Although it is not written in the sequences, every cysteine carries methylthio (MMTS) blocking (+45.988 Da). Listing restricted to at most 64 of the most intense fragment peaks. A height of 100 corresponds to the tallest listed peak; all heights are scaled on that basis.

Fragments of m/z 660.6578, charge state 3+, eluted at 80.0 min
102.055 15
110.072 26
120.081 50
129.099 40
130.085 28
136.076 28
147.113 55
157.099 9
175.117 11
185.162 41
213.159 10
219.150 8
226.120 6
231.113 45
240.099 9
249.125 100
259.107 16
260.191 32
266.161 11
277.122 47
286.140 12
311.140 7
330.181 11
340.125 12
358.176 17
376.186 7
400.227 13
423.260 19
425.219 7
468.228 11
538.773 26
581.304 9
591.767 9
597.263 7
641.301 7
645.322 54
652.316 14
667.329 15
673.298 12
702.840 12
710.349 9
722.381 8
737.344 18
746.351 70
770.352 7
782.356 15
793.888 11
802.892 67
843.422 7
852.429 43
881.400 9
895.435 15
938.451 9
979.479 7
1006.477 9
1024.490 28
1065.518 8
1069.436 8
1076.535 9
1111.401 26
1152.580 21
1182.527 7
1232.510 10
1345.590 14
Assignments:
* 147.11 = y1 +K
* 423.26 = y3 +YI
* 667.33 = y5 +ED
* 782.36 = y6 +D
* 895.44 = y7 +L
* 1024.49 = y8 +E
* 1152.58 = y9 +K
* 645.32 = y10^2+ +H
* 702.84 = y11^2+ +D
* 746.35 = y12^2+ +S
* 802.89 = y13^2+ +I
* 852.43 = y14^2+ +V
* 376.19 = b3 +EFV
* 130.09 = y1-NH3
* 1006.48 = y8-H2O
* 737.34 = y12-H2O^2+
* 793.89 = y13-H2O^2+
* 843.42 = y14-H2O^2+
* 259.11 = b2-H2O
* 358.18 = b3-H2O
* 770.35 = b13-H2O^2+
* 102.06 = a1
* 249.13 = a2
* 213.16 = internal-VI
* 266.16 = internal-HK
* 340.13 = internal-SDH
* 110.07 = H immonium
* 120.08 = F immonium
* 136.08 = Y immonium
Best match: EFVISDHKELDEDYIK, probability 0.99
Modified residues: none; Chemical formula: C89H134N20O31; Error: -0.4 ppm; Explained intensity: 60%; Bond coverage: 12 of 15; Protein: Coactosin-like protein (COTL1, C7G537); Position in protein: 111-126; Measured neutral mass: 1978.952 Da; Stretches of unproven order: E1-F2, E12-D13, Y14-I15

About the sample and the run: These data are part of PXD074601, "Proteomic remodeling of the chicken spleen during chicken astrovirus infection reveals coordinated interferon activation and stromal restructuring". The sample was prepared from Gallus gallus. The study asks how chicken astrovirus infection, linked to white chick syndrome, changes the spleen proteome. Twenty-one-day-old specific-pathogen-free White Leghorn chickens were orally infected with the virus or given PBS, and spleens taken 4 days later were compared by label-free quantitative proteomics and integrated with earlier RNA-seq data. Sample details: strain: specific-pathogen-free White Leghorn; material: spleen; time: 4 days post-infection. Proteins were digested with trypsin. Measurements were performed with Q Exactive as the instrument.